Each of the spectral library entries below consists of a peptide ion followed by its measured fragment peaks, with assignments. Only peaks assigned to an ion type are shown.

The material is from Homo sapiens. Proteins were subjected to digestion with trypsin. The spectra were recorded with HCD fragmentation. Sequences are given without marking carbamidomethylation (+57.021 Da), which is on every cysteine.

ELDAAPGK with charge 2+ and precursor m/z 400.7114
70.066  41 "immonium P";
84.045  15 "immonium E-H2O";
84.082  89 "immonium K-NH3";
86.097  100 "immonium L/I";
88.040  5 "immonium D";
101.108  6 "immonium K";
102.056  14 "a1+";
129.103  76 "y1-H2O+";
130.087  67 "y1-NH3+";
147.113  79 "y1+";
204.134  9 "y2+";
215.140  21 "a2+";
225.123  11 "b2-H2O+";
284.161  18 "y3-NH3+";
301.188  50 "y3+";
340.152  11 "b3-H2O+";
372.223  10 "y4+";
443.260  5 "y5+";
540.278  6 "y6-H2O+";
558.289  8 "y6+"
Confidence: 99%

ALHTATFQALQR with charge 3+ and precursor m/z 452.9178
101.072  14 "immonium Q";
110.072  14 "immonium H";
120.081  100 "immonium F";
157.134  5 "a2+";
175.119  16 "y1+";
239.116  3 "HT internal";
286.151  6 "y2-NH3+";
303.176  8 "y2+";
322.188  5 "b3+";
416.262  12 "y3+";
423.236  3 "b4+";
476.263  5 "b5-H2O+";
487.300  30 "y4+";
494.271  4 "b5+";
577.312  10 "b6-H2O+";
595.323  8 "b6+";
598.333  13 "y5-NH3+";
615.354  11 "y5+";
724.378  4 "b7-H2O+"
Confidence: 99%

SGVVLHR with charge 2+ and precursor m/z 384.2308
60.045  14 "a1+";
72.082  100 "immonium V";
86.097  88 "immonium L/I";
110.072  66 "immonium H";
112.087  8 "immonium R-NH3";
117.066  5 "a2+";
145.061  9 "b2+";
158.093  5 "y1-NH3+";
175.120  33 "y1+";
244.130  18 "b3+";
262.670  7 "y4++";
312.176  10 "y2+";
425.263  27 "y3+";
524.333  27 "y4+"
Confidence: 95%

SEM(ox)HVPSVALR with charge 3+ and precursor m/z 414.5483
86.097  100 "immonium L/I";
102.056  24 "immonium E";
110.072  12 "immonium H";
112.088  4 "immonium R-NH3";
158.093  5 "y1-NH3+";
175.119  32 "y1+";
189.088  5 "a2+";
258.147  4 "SVA internal";
271.178  5 "y2-NH3+";
288.204  60 "y2+";
359.240  11 "y3+";
458.311  5 "y4+";
473.183  4 "a4+";
501.179  6 "b4+";
545.344  11 "y5+";
642.395  13 "y6+"
Confidence: 99%

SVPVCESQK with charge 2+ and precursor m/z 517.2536
72.082  23 "immonium V";
84.045  12 "immonium E-H2O";
84.082  23 "immonium K-NH3";
101.072  10 "immonium Q";
102.056  11 "immonium E";
129.103  26 "y1-H2O+";
130.087  9 "y1-NH3+";
147.113  22 "y1+";
159.113  98 "a2+";
169.134  53 "VP-CO internal";
187.108  23 "b2+";
197.129  22 "VP internal";
258.147  4 "y2-NH3+";
275.172  4 "y2+";
290.082  5 "CE internal";
357.158  7 "PVC internal";
362.204  10 "y3+";
424.203  100 "y7++";
491.245  7 "y4+";
651.278  57 "y5+";
750.346  24 "y6+";
847.399  31 "y7+"
Confidence: 99%